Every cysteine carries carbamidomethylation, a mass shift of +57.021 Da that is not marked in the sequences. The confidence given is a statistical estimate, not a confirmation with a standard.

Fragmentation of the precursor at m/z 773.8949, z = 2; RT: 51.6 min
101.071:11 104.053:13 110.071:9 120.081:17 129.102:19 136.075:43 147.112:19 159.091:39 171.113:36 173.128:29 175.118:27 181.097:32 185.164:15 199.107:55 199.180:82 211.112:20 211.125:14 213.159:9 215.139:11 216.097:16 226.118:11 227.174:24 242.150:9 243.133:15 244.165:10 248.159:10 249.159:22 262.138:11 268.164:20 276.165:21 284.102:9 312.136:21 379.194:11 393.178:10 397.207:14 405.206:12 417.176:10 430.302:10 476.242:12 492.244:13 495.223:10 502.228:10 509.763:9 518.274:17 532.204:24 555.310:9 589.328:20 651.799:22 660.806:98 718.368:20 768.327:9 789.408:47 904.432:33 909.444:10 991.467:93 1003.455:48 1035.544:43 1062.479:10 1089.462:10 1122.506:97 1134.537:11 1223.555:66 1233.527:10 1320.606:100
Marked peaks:
* 104.053 = Imm-M
* 171.113 = internal PT-CO
* 175.118 = y1
* 181.097 = internal PT-H2O
* 199.107 = internal PT
* 199.180 = a2
* 215.139 = internal EI-CO
* 227.174 = b2
* 243.133 = internal EI
* 276.165 = y2
* 405.206 = y3
* 417.176 = internal PTMS
* 476.242 = y4
* 532.204 = internal PTMSD
* 589.328 = y5
* 651.799 = y12-H2O 2+
* 660.806 = y12 2+
* 718.368 = y6
* 789.408 = y7
* 904.432 = y8
* 991.467 = y9
* 1122.506 = y10
* 1223.555 = y11
* 1320.606 = y12
Match: LIPTMSDAEIAETR - 0.99
Modifications: none
Formula: C65H111N17O24S
Intensity explained: 60%
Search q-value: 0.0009
Observed mass: 1545.775 Da

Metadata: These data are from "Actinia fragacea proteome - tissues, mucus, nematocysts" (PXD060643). Origin (species): Actinia fragacea. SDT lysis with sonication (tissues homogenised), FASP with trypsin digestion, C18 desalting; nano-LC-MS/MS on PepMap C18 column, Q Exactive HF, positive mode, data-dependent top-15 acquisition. Conditions of this sample: material: nematocysts; extract: SDT buffer protein extract, trypsin digest. Proteins were cut into peptides with trypsin. For these measurements the instrument was Q Exactive HF.